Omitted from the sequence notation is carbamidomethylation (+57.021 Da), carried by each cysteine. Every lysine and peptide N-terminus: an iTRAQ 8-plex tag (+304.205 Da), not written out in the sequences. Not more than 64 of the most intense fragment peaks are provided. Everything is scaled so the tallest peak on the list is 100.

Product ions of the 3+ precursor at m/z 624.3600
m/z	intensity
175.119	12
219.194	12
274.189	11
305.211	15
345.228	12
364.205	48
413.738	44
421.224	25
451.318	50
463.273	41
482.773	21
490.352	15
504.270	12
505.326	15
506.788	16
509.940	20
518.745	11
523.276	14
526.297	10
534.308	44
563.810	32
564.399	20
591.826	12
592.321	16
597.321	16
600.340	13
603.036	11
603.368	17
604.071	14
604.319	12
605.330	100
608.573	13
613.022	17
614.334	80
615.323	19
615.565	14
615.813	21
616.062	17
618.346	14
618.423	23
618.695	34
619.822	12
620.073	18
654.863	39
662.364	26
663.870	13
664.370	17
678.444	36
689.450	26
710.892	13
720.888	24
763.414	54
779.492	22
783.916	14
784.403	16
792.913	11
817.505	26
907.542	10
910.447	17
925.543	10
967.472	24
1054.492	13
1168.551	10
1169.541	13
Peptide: SILAQM[+15.9949]QTNLK - probable
Formula: C67[13C]14H143N21[15N]2O24S | Calculated mass: 1870.0807 Da | Mass error: -12.1 ppm | Cleavages seen: 8 of 10 | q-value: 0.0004 | Taxon: Phaeodactylum tricornutum | Stretches of unproven order: S1-I2, L3-A4
Ions assigned:
  274.189 y2-NH3++
  305.211 cleaved tag
  451.318 y1
  505.326 b2
  564.399 y2
  591.826 y7++
  603.036 precursor-CH4SO+++
  603.368 precursor-CH4SO+++ M+1
  618.346 y8-H2O++
  618.695 precursor-NH3+++
  678.444 y3
  689.450 b4
  779.492 y4
  817.505 b5
  907.542 y5

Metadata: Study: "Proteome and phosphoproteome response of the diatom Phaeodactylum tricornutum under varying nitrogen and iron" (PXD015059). The specimen is from Phaeodactylum tricornutum. The sample: material: cells. The protease used was trypsin. The instrument was LTQ Orbitrap Velos.